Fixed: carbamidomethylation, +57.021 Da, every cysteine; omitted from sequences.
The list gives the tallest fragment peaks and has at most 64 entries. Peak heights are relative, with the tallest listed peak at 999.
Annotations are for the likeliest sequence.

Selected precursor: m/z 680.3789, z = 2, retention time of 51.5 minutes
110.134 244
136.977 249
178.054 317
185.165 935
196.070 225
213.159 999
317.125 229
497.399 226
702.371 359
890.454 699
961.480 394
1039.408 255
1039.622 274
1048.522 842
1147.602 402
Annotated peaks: y6 at 702.371, y8 at 890.454, y9 at 961.480, y10 at 1048.522, y11 at 1147.602, b2 at 213.159, a2 at 185.165
Likeliest peptide: VLVSASTVEAEVR
Certainty: 90%
Modified residues: none; Chemical formula: C58H102N16O21; Theoretical neutral mass: 1358.7405 Da; Precursor error: +2.0 ppm; Intensity explained: 70%; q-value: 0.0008; Protein: Large ribosomal subunit protein uL18 (rplR, A0A0D6IVF6); Residues: 47-59; Species: Alcaligenes xylosoxydans; Observed mass: 1358.743 Da; Residues whose order the peaks leave open: V1-L2, S6-T7, V8-R13

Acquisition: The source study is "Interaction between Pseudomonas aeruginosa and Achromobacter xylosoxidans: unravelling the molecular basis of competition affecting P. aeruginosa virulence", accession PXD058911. The study's record names Pseudomonas aeruginosa and Achromobacter xylosoxidans. enzyme=trypsin. MS used: Q Exactive HF.